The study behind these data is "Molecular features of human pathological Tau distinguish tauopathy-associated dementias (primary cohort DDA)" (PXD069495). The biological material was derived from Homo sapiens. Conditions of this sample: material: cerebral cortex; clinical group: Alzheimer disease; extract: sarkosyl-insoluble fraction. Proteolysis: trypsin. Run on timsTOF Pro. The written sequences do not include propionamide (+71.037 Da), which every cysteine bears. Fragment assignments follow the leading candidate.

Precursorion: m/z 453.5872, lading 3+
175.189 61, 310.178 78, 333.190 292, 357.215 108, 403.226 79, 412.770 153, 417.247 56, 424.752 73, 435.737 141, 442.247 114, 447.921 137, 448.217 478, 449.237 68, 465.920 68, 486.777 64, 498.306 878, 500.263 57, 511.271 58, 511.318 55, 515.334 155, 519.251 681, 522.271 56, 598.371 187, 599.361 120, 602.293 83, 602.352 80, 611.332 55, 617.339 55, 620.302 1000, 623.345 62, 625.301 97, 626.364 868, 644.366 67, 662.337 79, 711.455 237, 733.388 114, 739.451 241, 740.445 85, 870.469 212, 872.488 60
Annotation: 333.190 y3, 448.217 y4, 498.306 b4, 519.251 y5, 598.371 a5, 602.293 y6-H2O, 620.302 y6, 626.364 b5, 711.455 a6, 733.388 y7, 739.451 b6
ID: LRLDQLTAN[Deamidated]SAR (99%)
Modified residues: deamidation on N9
Chemical formula: C56H99N19O20
Error: +6.2 ppm
Explained intensity: 66%
Backbone bonds with an ion: 6 of 11
From protein: Glial fibrillary acidic protein (GFAP, P14136)
Taxon: Homo sapiens
Precursor neutral mass: 1357.740 Da
Stretches of unproven order: L1-D4, S10-R12